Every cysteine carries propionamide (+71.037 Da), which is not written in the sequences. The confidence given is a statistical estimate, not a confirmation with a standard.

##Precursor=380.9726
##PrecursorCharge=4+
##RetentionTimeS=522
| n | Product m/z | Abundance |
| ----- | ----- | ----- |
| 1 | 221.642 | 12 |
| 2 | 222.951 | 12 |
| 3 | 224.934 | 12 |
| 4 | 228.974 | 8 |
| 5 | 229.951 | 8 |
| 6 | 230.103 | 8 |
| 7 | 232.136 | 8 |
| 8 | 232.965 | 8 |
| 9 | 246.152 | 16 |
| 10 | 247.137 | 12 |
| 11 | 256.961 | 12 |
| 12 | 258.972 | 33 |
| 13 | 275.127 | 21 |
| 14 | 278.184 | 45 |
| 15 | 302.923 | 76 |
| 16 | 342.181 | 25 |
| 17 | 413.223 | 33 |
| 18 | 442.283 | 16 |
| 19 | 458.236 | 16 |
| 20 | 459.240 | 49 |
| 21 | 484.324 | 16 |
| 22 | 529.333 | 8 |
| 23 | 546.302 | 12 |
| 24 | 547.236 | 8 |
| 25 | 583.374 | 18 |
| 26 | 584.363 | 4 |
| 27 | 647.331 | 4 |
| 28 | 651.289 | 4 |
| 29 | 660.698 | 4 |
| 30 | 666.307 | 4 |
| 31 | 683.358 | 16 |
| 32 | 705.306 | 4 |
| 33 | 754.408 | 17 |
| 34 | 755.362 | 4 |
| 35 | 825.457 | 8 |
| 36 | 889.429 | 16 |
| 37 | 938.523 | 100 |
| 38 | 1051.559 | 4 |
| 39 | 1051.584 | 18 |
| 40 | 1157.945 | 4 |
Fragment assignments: 342.181 (y6²⁺) | 413.223 (y8²⁺) | 546.302 (y5) | 683.358 (y6) | 754.408 (y7) | 938.523 (y9) | 1051.584 (y10)
Rank 1: AGKNVIIAAHGNSLR
How sure: 90%
Modified residues: none
Bonds covered: 6 of 14
From protein: Phosphoglycerate mutase (pgam2, A0A8P4GI10)
Organism: Dicentrarchus labrax
Precursor neutral mass: 1519.861 Da

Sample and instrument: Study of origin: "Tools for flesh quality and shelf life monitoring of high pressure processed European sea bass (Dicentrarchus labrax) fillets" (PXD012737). The origin of the sample is Dicentrarchus labrax. Experimental condition: run type: pooled QC. The proteins had been digested by trypsin. Recorded on TripleTOF 5600.